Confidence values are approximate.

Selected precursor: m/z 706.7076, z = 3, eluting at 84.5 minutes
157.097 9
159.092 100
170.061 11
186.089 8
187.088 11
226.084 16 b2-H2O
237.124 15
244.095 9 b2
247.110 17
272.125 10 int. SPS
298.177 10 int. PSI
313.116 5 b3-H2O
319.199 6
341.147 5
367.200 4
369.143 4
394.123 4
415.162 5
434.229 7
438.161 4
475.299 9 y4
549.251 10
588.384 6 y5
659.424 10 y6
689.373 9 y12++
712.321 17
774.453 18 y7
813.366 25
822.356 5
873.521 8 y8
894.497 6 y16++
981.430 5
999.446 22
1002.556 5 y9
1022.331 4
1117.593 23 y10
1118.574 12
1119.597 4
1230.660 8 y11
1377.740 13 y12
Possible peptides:
1. ENSPSIIFIDEVDAIATKR, 99%
Modifications: none | Chemical formula: C93H152N24O32 | Calculated monoisotopic mass: 2117.1004 Da | Error: +0.2 ppm | Intensity explained: 35% | Backbone bonds with an ion: 11 of 18 | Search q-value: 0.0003 | Species: Plasmodium falciparum | Precursor neutral mass: 2117.101 Da

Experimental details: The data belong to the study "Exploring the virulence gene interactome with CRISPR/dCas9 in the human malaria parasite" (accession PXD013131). The sample was prepared from Plasmodium falciparum 3D7. Recorded for this sample: strain: 3D7. The protein sample was treated with trypsin for digestion. Data were collected with HCD fragmentation on Q Exactive HF-X.